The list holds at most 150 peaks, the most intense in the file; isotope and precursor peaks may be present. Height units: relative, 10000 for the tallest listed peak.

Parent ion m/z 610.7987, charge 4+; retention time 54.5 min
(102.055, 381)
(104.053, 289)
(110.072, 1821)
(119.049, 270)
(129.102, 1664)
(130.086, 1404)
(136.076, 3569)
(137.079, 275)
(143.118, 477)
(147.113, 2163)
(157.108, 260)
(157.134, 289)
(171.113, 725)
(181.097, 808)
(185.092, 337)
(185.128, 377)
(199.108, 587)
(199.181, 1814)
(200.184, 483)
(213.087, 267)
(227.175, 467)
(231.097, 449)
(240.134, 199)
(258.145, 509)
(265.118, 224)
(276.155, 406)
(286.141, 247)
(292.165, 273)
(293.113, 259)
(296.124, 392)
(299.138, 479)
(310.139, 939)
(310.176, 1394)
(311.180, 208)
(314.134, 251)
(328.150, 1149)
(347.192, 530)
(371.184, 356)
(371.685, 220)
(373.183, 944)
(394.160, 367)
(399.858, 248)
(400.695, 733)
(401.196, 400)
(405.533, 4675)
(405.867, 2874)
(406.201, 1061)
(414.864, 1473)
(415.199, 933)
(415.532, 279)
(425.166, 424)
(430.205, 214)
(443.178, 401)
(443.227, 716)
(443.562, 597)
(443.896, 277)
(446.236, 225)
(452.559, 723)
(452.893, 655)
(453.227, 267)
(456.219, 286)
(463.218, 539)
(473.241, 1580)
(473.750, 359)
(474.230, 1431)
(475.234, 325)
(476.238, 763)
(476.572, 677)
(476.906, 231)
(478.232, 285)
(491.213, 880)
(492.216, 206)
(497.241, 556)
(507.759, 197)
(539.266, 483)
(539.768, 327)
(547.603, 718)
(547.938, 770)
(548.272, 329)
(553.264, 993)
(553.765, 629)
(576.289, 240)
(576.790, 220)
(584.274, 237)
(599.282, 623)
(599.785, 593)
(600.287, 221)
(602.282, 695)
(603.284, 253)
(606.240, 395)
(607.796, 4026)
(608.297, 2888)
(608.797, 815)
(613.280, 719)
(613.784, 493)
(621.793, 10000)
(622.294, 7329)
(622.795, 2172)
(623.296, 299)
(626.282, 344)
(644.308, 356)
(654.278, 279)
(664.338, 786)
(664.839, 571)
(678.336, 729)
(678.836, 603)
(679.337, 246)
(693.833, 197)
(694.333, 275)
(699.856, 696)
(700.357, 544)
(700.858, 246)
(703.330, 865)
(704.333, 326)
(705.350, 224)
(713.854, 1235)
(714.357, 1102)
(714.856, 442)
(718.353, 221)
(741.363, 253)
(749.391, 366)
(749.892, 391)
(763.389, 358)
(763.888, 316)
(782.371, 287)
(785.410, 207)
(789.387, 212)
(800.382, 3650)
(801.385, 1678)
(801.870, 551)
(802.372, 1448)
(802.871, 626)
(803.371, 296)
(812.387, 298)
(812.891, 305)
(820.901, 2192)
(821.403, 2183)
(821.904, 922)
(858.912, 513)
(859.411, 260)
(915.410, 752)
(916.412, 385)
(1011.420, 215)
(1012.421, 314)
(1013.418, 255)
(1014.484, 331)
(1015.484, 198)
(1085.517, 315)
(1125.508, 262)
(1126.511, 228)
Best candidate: RSETPFARC[Carbamidomethyl]HLAVDPTEYYK 0.99
Elemental formula: C108H162N30O33S
Calculated monoisotopic mass: 2439.1641 Da
Precursor error: +0.6 ppm
Matched intensity: 67%
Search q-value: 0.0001
Protein match: Mucin-2 (Muc2, Q80Z19)
Location: 591-610
Protein's organism: Mus musculus
Residues whose order the peaks leave open: R1-E3, P5-F6, R8-C9
Annotation:
- 102.055: imm E
- 110.072: imm H
- 129.102: y1-H2O
- 130.086: y1-NH3
- 136.076: imm Y
- 137.079: imm Y iso1
- 143.118: internal-AV-CO
- 147.113: y1
- 157.134: internal-LA-CO
- 171.113: internal-AV
- 181.097: internal-TP-H2O
- 185.092: internal-DP-CO
- 185.128: internal-LA
- 199.108: internal-TP
- 213.087: internal-DP
- 231.097: internal-ET
- 265.118: internal-EY-CO
- 286.141: internal-AVD
- 292.165: y2-H2O
- 293.113: internal-EY
- 296.124: internal-DPT-H2O
- 310.139: internal-ETP-H2O
- 310.176: y2
- 311.180: y2 iso1
- 314.134: internal-DPT
- 328.150: internal-ETP
- 373.183: b3
- 394.160: internal-TEY
- 400.695: y6²⁺
- 401.196: y6²⁺ iso1
- 414.864: b10³⁺
- 415.199: b10³⁺ iso1
- 415.532: b10³⁺ iso2
- 443.178: internal-DPTE
- 446.236: a4
- 452.559: b11³⁺
- 452.893: b11³⁺ iso1
- 453.227: b11³⁺ iso2
- 456.219: b4-H2O
- 473.241: y3
- 474.230: b4
- 475.234: b4 iso1
- 476.238: b12³⁺
- 476.572: b12³⁺ iso1
- 476.906: b12³⁺ iso2
- 491.213: internal-PTEY
- 492.216: internal-PTEY iso1
- 547.603: b14³⁺
- 547.938: b14³⁺ iso1
- 548.272: b14³⁺ iso2
- 553.264: b9²⁺
- 553.765: b9²⁺ iso1
- 584.274: y4-H2O
- 602.282: y4
- 603.284: y4 iso1
- 613.280: b10-NH3²⁺
- 613.784: b10-NH3²⁺ iso1
- 621.793: b10²⁺
- 622.294: b10²⁺ iso1
- 622.795: b10²⁺ iso2
- 623.296: b10²⁺ iso3
- 654.278: internal-PTEYY
- 678.336: b11²⁺
- 678.836: b11²⁺ iso1
- 679.337: b11²⁺ iso2
- 703.330: y5
- 704.333: y5 iso1
- 713.854: b12²⁺
- 714.357: b12²⁺ iso1
- 714.856: b12²⁺ iso2
- 718.353: b6
- 763.389: b13²⁺
- 763.888: b13²⁺ iso1
- 782.371: y6-H2O
- 789.387: b7
- 800.382: y6
- 801.385: y6 iso1
- 812.387: b14-NH3²⁺
- 812.891: b14-NH3²⁺ iso1
- 820.901: b14²⁺
- 821.403: b14²⁺ iso1
- 821.904: b14²⁺ iso2
- 915.410: y7
- 916.412: y7 iso1
- 1014.484: y8
- 1015.484: y8 iso1
- 1085.517: y9

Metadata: The sample analysed here came from Mus musculus. Sample conditions: fraction: SAX fraction pH 3. Digestion enzyme: trypsin. Fragmentation | HCD.